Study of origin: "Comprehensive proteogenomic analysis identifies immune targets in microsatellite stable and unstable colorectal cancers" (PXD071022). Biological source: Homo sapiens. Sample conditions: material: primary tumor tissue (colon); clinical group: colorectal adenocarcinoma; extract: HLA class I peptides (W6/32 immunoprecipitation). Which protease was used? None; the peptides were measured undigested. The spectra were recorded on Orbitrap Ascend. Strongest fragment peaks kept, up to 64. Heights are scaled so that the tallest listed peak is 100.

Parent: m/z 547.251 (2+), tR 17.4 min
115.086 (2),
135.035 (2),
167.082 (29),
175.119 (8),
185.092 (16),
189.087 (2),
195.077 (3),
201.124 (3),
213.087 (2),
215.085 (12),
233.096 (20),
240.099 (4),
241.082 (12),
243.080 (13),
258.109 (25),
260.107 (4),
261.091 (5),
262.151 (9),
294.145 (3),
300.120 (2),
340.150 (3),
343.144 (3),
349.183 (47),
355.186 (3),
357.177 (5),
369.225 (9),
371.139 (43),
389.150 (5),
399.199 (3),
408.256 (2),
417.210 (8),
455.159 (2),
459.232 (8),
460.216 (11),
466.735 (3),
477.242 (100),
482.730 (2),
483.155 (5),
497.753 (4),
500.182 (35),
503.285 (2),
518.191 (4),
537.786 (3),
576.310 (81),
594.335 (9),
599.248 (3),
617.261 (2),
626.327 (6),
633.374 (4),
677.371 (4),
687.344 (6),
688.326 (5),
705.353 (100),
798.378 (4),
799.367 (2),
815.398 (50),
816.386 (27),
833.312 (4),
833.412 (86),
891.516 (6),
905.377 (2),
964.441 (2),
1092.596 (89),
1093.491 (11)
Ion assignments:
ion	m/z
y(1)	175.119
a(2)	233.096
internal-QE-H2O	240.099
b(2)-H2O	243.080
internal-QE	258.109
internal-MQ	260.107
b(2)	261.091
y(2)	262.151
y(3)	349.183
internal-QEV	357.177
b(3)-H2O	371.139
b(3)	389.150
y(7)²⁺	417.210
y(4)-H2O	459.232
y(4)-NH3	460.216
y(4)	477.242
y(8)²⁺	482.730
b(4)-H2O	500.182
b(4)	518.191
y(5)	576.310
b(5)-H2O	599.248
b(5)	617.261
y(6)-H2O	687.344
y(6)-NH3	688.326
y(6)	705.353
y(7)-H2O	815.398
y(7)-NH3	816.386
y(7)	833.412
precursor	1093.491
Leading candidate: EMQEVQSSR
Confidence: firm, 99%
Intensity explained: 73%
Bonds covered: 8 of 8
Source protein: Heterogeneous nuclear ribonucleoproteins A2/B1 (HNRNPA2B1, P22626)
Organism: Homo sapiens
Observed mass: 1092.487 Da
Order taken from the database: none